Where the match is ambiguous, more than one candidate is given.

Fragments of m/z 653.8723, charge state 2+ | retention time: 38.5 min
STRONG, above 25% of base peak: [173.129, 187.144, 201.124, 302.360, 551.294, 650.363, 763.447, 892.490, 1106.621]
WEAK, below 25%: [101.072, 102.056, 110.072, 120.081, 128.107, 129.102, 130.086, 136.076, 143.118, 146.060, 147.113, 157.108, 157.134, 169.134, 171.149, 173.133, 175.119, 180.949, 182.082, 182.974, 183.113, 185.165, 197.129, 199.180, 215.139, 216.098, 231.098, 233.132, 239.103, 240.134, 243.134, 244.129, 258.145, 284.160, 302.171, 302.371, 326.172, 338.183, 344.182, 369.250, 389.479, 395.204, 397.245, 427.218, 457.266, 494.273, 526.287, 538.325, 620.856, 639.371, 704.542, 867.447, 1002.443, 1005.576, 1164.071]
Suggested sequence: TVTLELVGVGYR
Estimated probability: 99%
Modified residues: none
Formula: C59H99N15O18
Error: +0.6 ppm
Matched intensity: 73%
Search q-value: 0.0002
Protein: Large ribosomal subunit protein uL6 (rplF, Q5ZYM8)
Location: 86-97
Neutral mass: 1305.730 Da
Termini: one end was not made by the enzyme
Residues the ladder does not order: T1-V2
Identified fragments: 102.06 [Imm-E], 136.08 [Imm-Y], 157.11 [y1-H2O], 173.13 [a2], 175.12 [y1], 183.11 [b2-H2O], 187.14 [int. TL-CO], 197.13 [int. TL-H2O], 201.12 [b2], 215.14 [int. TL], 243.13 [int. LE], 284.16 [b3-H2O], 302.17 [b3], 326.17 [int. TLE-H2O], 338.18 [y2], 344.18 [int. TLE], 369.25 [int. LVGV], 395.20 [y3], 397.25 [b4-H2O], 457.27 [int. TLEL], 494.27 [y4], 526.29 [b5-H2O], 551.29 [y5], 639.37 [b6-H2O], 650.36 [y6], 763.45 [y7], 892.49 [y8], 1005.58 [y9], 1106.62 [y10]

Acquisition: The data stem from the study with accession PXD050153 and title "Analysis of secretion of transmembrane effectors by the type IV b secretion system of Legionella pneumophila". The sample was taken from Legionella pneumophila. The study asks how transmembrane-domain effectors of Legionella pneumophila are secreted by the type IVb (Dot/Icm) secretion system. Bacterial crude membranes were separated on a sucrose density gradient into 12 fractions, and fractions were analysed by in-gel digestion and LC-MS/MS to profile effector localisation. Some inner membrane samples were urea-extracted before analysis. Peptides were generated by digestion with trypsin. Precursors were fragmented using HCD; instrument: Q Exactive.